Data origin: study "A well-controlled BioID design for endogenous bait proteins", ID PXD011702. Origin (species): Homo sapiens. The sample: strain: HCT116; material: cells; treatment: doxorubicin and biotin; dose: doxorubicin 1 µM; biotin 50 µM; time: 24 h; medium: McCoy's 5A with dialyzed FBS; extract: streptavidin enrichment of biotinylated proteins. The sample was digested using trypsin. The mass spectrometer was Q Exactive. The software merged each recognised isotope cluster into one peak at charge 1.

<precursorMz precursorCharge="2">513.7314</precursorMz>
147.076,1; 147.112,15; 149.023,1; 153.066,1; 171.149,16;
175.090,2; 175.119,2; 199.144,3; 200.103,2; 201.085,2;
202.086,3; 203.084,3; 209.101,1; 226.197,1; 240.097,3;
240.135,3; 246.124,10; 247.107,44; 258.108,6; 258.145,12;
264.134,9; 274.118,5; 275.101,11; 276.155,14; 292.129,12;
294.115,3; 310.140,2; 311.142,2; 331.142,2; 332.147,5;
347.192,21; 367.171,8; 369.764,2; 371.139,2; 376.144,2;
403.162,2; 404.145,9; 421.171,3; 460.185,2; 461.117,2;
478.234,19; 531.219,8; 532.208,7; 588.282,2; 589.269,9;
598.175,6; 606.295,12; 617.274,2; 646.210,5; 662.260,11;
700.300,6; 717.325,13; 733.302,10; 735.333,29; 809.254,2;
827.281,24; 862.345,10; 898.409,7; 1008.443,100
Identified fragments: y1 = 147.112 | y2 = 276.155 | y3 = 347.192 | y4 = 478.234 | y5 = 606.295 | y6 = 735.333 | b2 = 292.129 | b3 = 421.171 | y2-H2O = 258.145 | y5-H2O = 588.282 | y5-NH3 = 589.269 | y6-H2O = 717.325 | b2-H2O = 274.118 | b2-NH3 = 275.101 | b3-H2O = 403.162 | b3-NH3 = 404.145 | b4-H2O = 531.219 | b4-NH3 = 532.208 | b5-H2O = 662.260 | b6-H2O = 733.302 | b7-H2O = 862.345 | a2 = 264.134 | MA-CO internal = 175.090 | AE internal = 201.085 | MA internal = 203.084 | EQ-H2O internal = 240.097 | EQ internal = 258.108 | QMA internal = 331.142 | EQMA internal = 460.185
Proposed sequence: QYEQMAEK
Assignment confidence: firm
Formula: C43H67N11O16S
Calculated monoisotopic mass: 1025.4488 Da
Matched intensity: 50%
Protein match: Keratin, type I cytoskeletal 16 (KRT16, P08779)
Residues: 292-299
Measured neutral mass: 1025.448 Da
Order taken from the database: Q1-Y2